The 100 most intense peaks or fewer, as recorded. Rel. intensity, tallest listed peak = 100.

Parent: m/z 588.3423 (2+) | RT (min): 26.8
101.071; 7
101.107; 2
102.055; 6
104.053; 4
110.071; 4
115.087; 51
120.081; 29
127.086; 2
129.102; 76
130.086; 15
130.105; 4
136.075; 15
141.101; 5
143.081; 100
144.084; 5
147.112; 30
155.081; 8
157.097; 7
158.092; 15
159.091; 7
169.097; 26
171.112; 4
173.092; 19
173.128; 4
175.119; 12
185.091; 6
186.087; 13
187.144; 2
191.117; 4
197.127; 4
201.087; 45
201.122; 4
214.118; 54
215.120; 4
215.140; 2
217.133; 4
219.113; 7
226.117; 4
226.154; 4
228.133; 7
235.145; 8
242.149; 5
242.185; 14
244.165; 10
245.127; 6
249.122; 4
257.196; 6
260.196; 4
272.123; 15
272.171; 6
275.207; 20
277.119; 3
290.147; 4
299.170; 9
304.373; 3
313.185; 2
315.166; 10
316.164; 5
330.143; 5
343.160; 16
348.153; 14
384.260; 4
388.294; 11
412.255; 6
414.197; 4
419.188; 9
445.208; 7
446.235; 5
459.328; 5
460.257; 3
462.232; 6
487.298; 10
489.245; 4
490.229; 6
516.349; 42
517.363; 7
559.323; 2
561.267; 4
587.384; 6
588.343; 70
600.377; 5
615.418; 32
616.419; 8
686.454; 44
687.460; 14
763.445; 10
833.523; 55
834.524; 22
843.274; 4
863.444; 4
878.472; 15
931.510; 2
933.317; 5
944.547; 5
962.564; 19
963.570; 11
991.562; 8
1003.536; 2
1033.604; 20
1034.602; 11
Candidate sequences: {"AAAEFAVGALKK": "99%"}
PTMs: none
Elemental formula: C54H90N14O15
Bond coverage: 10 of 11
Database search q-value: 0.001
Residues the ladder does not order: none
Fragment matches: 143.08 -> b2, 129.10 -> y1-H2O, 588.34 -> precursor++, 833.52 -> y8, 214.12 -> b3, 115.09 -> a2, 201.09 -> internal AE, 686.45 -> y7, 516.35 -> y5, 615.42 -> y6, 147.11 -> y1, 120.08 -> immonium F, 834.52 -> y8 isotope, 275.21 -> y2, 1033.60 -> y10, 962.56 -> y9, 173.09 -> internal AE-CO, 343.16 -> b4, 130.09 -> y1-NH3, 272.12 -> internal AAE, 348.15 -> internal AEF, 687.46 -> y7 isotope, 242.19 -> internal LK, 1034.60 -> y10 isotope, 963.57 -> y9 isotope, 388.29 -> y3, 315.17 -> a4, 299.17 -> internal AVGA, 616.42 -> y6 isotope, 157.10 -> internal VG, 228.13 -> internal AVG, 219.11 -> internal FA, 102.06 -> immonium E, 490.23 -> b5, 257.20 -> y2-H2O, 462.23 -> a5, 144.08 -> b2 isotope, 459.33 -> y4, 330.14 -> internal AEF-H2O, 944.55 -> y9-H2O, 242.15 -> internal GAL, 215.12 -> b3 isotope, 191.12 -> internal FA-CO, 561.27 -> b6, 171.11 -> internal AV, 130.11 -> y1-H2O isotope, 249.12 -> internal EF-CO, 277.12 -> internal EF, 101.11 -> immonium K

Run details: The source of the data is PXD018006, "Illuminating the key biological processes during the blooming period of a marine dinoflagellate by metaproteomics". Sample origin: Prorocentrum donghaiense. Trypsin digestion, Strata-X C18 desalting, high-pH reversed-phase fractionation into 10 fractions, each analysed twice by nano-LC-MS/MS on a Q Exactive HF, data-dependent top-30 acquisition, label-free. The sample: material: cells (field phytoplankton); setting: coastal sea, dinoflagellate bloom area; extract: tryptic peptides, high-pH reversed-phase fraction. Enzyme used for proteolysis: trypsin. The mass spectrometer used was Q Exactive HF, with HCD as the fragmentation method.